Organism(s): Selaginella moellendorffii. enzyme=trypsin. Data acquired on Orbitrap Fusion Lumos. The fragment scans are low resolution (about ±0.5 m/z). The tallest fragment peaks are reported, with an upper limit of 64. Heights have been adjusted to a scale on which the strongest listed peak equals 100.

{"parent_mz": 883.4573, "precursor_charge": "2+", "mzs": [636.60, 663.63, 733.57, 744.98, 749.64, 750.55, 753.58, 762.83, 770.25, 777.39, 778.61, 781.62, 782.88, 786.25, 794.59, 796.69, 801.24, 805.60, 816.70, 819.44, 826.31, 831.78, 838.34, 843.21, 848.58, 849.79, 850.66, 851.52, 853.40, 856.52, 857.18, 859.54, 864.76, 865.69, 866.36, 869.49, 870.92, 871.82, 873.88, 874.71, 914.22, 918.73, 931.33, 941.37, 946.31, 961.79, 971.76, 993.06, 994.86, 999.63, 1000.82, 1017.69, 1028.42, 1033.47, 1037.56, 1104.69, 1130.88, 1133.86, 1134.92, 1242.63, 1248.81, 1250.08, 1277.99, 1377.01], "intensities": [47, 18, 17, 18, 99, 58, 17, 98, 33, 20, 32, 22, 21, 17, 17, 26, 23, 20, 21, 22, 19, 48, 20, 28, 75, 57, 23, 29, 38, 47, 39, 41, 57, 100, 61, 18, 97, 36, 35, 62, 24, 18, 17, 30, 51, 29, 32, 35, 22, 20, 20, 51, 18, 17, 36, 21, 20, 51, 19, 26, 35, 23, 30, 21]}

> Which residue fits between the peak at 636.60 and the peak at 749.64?
The step is 113.04; leucine or isoleucine (L/I) has residue mass 113.08 and matches it.

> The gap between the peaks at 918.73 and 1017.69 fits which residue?
Subtraction gives 98.96, which matches the residue mass of valine (V) (99.07).

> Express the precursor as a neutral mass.
The m/z less the proton mass (1.00728), all multiplied by 2, is 1764.900 Da.

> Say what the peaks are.
ion	m/z
y5	636.60
y6	749.64
y6 isotope	750.55
y13^2	762.83
b7	805.60
y7	848.58
p-H2O^2	874.71
b8	918.73
y8	961.79
b9-H2O	999.63
b9	1017.69
b10	1130.88
y10	1133.86
y10 isotope	1134.92
y11	1248.81
b11	1277.99
y12	1377.01

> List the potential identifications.
LEFQDGDLVLFNEVK [99%]

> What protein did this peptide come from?
E1 ubiquitin-activating enzyme (SELMODRAFT_161306, D8T5S9), residues 246 to 260; number of other genes with the same peptide: 1.